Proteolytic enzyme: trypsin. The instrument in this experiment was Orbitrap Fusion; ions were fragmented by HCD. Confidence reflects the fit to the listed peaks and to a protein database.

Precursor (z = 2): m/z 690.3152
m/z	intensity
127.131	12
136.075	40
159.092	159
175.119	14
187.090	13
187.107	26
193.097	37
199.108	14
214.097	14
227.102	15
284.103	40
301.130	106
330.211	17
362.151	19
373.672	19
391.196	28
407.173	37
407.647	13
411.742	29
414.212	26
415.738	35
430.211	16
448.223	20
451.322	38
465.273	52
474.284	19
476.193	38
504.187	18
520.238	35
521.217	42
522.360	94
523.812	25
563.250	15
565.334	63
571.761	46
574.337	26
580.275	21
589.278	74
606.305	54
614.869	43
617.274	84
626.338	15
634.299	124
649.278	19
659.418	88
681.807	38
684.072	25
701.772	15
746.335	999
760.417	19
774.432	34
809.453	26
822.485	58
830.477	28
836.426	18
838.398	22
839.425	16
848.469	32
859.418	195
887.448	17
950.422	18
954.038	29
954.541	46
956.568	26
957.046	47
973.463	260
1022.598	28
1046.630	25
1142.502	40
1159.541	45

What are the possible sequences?
- GYWNLPEESER (0.99)

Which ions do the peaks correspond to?
746.335 → y6
973.463 → y8
859.418 → y7
159.092 → immonium W
634.299 → b5
301.130 → internal WN
617.274 → b5-NH3
606.305 → a5
571.761 → y9-NH3 2+
1159.541 → y9
521.217 → b4
136.075 → immonium Y
681.807 → parent-NH3 2+
407.173 → b3
193.097 → a2
520.238 → y4
391.196 → y3
414.212 → internal WNL
580.275 → y9 2+
373.672 → y6 2+
649.278 → y5
504.187 → b4-NH3
430.211 → y7 2+
227.102 → internal PE
175.119 → y1
199.108 → internal PE-CO

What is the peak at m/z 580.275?
The annotation at m/z 580.275 is y9 2+, which stands for the last 9 residues (WNLPEESER), charge 2+.

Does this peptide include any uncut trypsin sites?
None present.